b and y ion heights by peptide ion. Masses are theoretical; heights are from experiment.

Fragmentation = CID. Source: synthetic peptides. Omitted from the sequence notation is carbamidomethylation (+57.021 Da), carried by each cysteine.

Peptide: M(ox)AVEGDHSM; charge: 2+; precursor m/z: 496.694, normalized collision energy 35
675.240,"100"[y6] 318.148,"66"[b3] 774.309,"58"[y7] 237.090,"56"[y2] 219.080,"52"[b2]
546.198,"41"[y5] 150.058,"35"[y1] 489.176,"23"[y4] 447.191,"18"[b4] 756.298,"14"[b7]
423.177,"13"[y8(2+)] 845.346,"10"[y8] 374.149,"10"[y3] 619.239,"4"[b6] 843.330,"4"[b8]
504.212,"4"[b5] 338.124,"1"[y6(2+)] 245.092,"1"[y4(2+)]

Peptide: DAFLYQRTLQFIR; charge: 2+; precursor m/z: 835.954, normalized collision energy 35
778.441,"100"[y12(2+)] 777.462,"8"[y6] 1496.790,"7"[b12] 1236.637,"5"[b10] 1383.706,"3"[b11]
334.140,"3"[b3] 1108.579,"3"[b9] 676.414,"3"[y5] 742.922,"3"[y11(2+)] 894.447,"2"[b7]
563.330,"2"[y4] 435.271,"2"[y3] 995.495,"1"[b8] 447.224,"1"[b4] 612.846,"1"[y9(2+)]
669.388,"1"[y10(2+)] 610.287,"1"[b5] 692.356,"1"[b11(2+)] 531.314,"1"[y8(2+)] 288.203,"1"[y2]
618.822,"1"[b10(2+)] 1061.621,"1"[y8] 933.563,"1"[y7] 738.346,"1"[b6] 1224.685,"1"[y9]
467.285,"1"[y7(2+)] 389.235,"1"[y6(2+)] 748.898,"1"[b12(2+)] 554.793,"1"[b9(2+)] 1337.769,"1"[y10]
498.251,"1"[b8(2+)] 1484.837,"1"[y11]

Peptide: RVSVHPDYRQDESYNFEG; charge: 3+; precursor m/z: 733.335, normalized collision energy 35
923.927,"100"[b15(2+)] 997.461,"73"[b16(2+)] 866.906,"39"[b14(2+)] 810.334,"19"[y13(2+)] 579.336,"18"[b5]
677.337,"13"[b11(2+)] 785.374,"9"[b13(2+)] 741.858,"8"[b12(2+)] 791.416,"8"[b7] 396.212,"8"[b7(2+)]
716.289,"5"[y6] 704.294,"4"[y11(2+)] 352.150,"4"[y3] 555.794,"3"[b9(2+)] 442.277,"2"[b4]
629.257,"2"[y5] 676.389,"2"[b6] 290.172,"2"[b5(2+)] 622.763,"2"[y10(2+)] 845.331,"2"[y7]
466.193,"2"[y4] 1407.581,"2"[y11] 619.823,"1"[b10(2+)] 928.398,"1"[y15(2+)] 1061.983,"1"[b17(2+)]
878.864,"1"[y14(2+)] 960.358,"1"[y8] 1021.448,"1"[y17(2+)] 954.479,"1"[b8] 1619.661,"1"[y13]
343.209,"1"[b3] 256.177,"1"[b2] 1088.417,"1"[y9] 1238.639,"1"[b10] 1244.518,"1"[y10]
1353.666,"1"[b11] 1110.580,"1"[b9] 1522.608,"1"[y12]

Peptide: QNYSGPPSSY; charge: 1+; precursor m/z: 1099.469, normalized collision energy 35
550.226,"100"[b5] 550.251,"100"[y5] 607.272,"30"[y6] 694.304,"19"[y7] 918.395,"18"[b9]
857.368,"18"[y8] 831.363,"7"[b8] 453.198,"5"[y4] 971.411,"2"[y9] 744.331,"1"[b7]
647.278,"1"[b6] 493.204,"1"[b4] 356.145,"1"[y3] 406.172,"1"[b3]

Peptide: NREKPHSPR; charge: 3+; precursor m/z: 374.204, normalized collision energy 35
359.204,"100"[y3] 381.704,"51"[b6(2+)] 528.289,"48"[b4] 496.263,"45"[y4] 297.161,"44"[y5(2+)]
272.172,"26"[y2] 313.174,"20"[b5(2+)] 473.746,"19"[b8(2+)] 248.635,"19"[y4(2+)] 400.194,"18"[b3]
503.781,"17"[y8(2+)] 593.315,"17"[y5] 425.220,"14"[b7(2+)] 425.730,"14"[y7(2+)] 175.119,"14"[y1]
361.209,"12"[y6(2+)] 271.151,"11"[b2] 200.601,"2"[b3(2+)] 625.342,"1"[b5] 264.648,"1"[b4(2+)]
136.079,"1"[b2(2+)] 180.106,"1"[y3(2+)] 762.401,"1"[b6] 849.433,"1"[b7] 850.453,"1"[y7]
721.410,"1"[y6]

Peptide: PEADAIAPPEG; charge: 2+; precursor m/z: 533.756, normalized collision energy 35
668.325,"100"[b7] 399.187,"95"[y4] 597.288,"94"[b6] 470.225,"82"[y5] 484.204,"3"[b5]
583.309,"2"[y6] 302.135,"2"[y3] 413.167,"2"[b4] 765.378,"2"[b8] 298.140,"1"[b3]
654.346,"1"[y7] 227.103,"1"[b2] 769.373,"1"[y8] 862.430,"1"[b9] 205.082,"1"[y2]
969.452,"1"[y10] 840.410,"1"[y9] 991.473,"1"[b10]

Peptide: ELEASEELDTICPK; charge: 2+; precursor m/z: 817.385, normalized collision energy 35
404.196,"100"[y3] 733.355,"56"[y6] 846.439,"43"[y7] 975.482,"40"[y8] 1191.556,"35"[y10]
1230.574,"33"[b11] 618.328,"30"[y5] 1104.524,"28"[y9] 1390.604,"22"[b12] 1262.593,"20"[y11]
901.415,"20"[b8] 1391.636,"19"[y12] 788.331,"15"[b7] 517.280,"15"[y4] 1016.442,"14"[b9]
696.322,"12"[y12(2+)] 1117.490,"11"[b10] 244.166,"10"[y2] 659.288,"10"[b6] 530.246,"5"[b5]
372.177,"5"[b3] 443.214,"4"[b4] 631.800,"2"[y11(2+)] 243.134,"1"[b2] 596.282,"1"[y10(2+)]
1487.657,"1"[b13] 488.244,"1"[y8(2+)] 1504.720,"1"[y13]

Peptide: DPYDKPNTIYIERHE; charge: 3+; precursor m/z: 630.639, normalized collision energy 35
846.410,"100"[y6] 839.415,"41"[y13(2+)] 683.347,"39"[y5] 570.263,"28"[y4] 757.884,"27"[y12(2+)]
700.370,"22"[y11(2+)] 931.416,"18"[b8] 871.928,"16"[b14(2+)] 587.796,"15"[y9(2+)] 491.177,"14"[b4]
1044.500,"12"[b9] 803.399,"10"[b13(2+)] 441.220,"10"[y3] 376.150,"8"[b3] 604.285,"7"[b10(2+)]
466.211,"7"[b8(2+)] 636.323,"6"[y10(2+)] 342.177,"6"[y5(2+)] 830.368,"6"[b7] 522.753,"5"[b9(2+)]
959.495,"4"[y7] 285.119,"4"[y2] 1207.563,"3"[b10] 619.272,"3"[b5] 213.087,"2"[b2]
423.709,"2"[y6(2+)] 221.114,"2"[y3(2+)] 660.827,"2"[b11(2+)] 530.775,"2"[y8(2+)] 716.325,"2"[b6]
887.942,"2"[y14(2+)] 725.348,"1"[b12(2+)] 1271.638,"1"[y10] 1060.542,"1"[y8] 1449.690,"1"[b12]
1174.585,"1"[y9] 1320.647,"1"[b11] 310.140,"1"[b5(2+)]

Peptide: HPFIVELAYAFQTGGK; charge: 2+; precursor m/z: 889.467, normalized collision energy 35
1543.816,"100"[y14] 871.431,"59"[y8] 820.938,"40"[y15(2+)] 1396.747,"28"[y13] 942.468,"24"[y9]
708.367,"21"[y7] 637.330,"19"[y6] 907.504,"17"[b8] 1184.595,"16"[y11] 1283.663,"16"[y12]
836.466,"14"[b7] 1055.552,"13"[y10] 1141.604,"12"[b10] 1070.567,"11"[b9] 362.203,"6"[y4]
1640.868,"6"[y15] 490.262,"5"[y5] 1416.731,"5"[b12] 723.382,"5"[b6] 1288.672,"5"[b11]
594.340,"4"[b5] 495.271,"3"[b4] 1631.822,"2"[b15] 1517.779,"2"[b13] 382.187,"2"[b3]
816.414,"2"[b15(2+)] 772.411,"1"[y14(2+)] 261.156,"1"[y3] 1574.800,"1"[b14] 644.840,"1"[b11(2+)]
454.255,"1"[b8(2+)] 528.280,"1"[y10(2+)] 642.335,"1"[y12(2+)] 436.219,"1"[y8(2+)]

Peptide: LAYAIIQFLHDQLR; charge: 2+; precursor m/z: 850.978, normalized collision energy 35
668.347,"100"[y5] 1170.667,"99"[b10] 1169.643,"91"[y9] 928.500,"78"[y7] 1056.558,"73"[y8]
781.432,"65"[y6] 531.289,"64"[y4] 532.313,"53"[b5] 419.229,"41"[b4] 416.262,"40"[y3]
677.385,"33"[y11(2+)] 920.524,"26"[b8] 1285.694,"24"[b11] 758.917,"23"[y12(2+)] 1282.727,"22"[y10]
794.436,"21"[y13(2+)] 645.397,"21"[b6] 348.192,"19"[b3] 1033.608,"17"[b9] 585.325,"16"[y9(2+)]
585.837,"16"[b10(2+)] 641.867,"12"[y10(2+)] 773.456,"11"[b7] 1526.837,"10"[b13] 1413.753,"8"[b12]
1353.764,"7"[y11] 288.203,"4"[y2] 707.380,"4"[b12(2+)] 643.351,"3"[b11(2+)] 1516.827,"1"[y12]

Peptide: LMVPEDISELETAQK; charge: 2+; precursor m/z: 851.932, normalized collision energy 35
680.336,"100"[y12(2+)] 1359.664,"54"[y12] 729.870,"36"[y13(2+)] 905.457,"12"[y8] 798.407,"9"[b7]
344.200,"6"[b3] 689.383,"6"[y6] 1133.568,"6"[y10] 447.256,"5"[y4] 576.299,"5"[y5]
685.323,"5"[b6] 1256.608,"5"[b11] 795.390,"4"[y14(2+)] 1018.542,"4"[y9] 1458.732,"4"[y13]
818.425,"3"[y7] 1127.565,"3"[b10] 1262.611,"3"[y11] 245.132,"3"[b2] 570.296,"3"[b5]
631.809,"2"[y11(2+)] 1014.481,"2"[b9] 1556.751,"2"[b14] 441.253,"2"[b4] 346.208,"1"[y3]
1428.693,"1"[b13] 1357.656,"1"[b12] 885.439,"1"[b8] 567.288,"1"[y10(2+)] 275.171,"1"[y2]
1589.773,"1"[y14] 453.232,"1"[y8(2+)]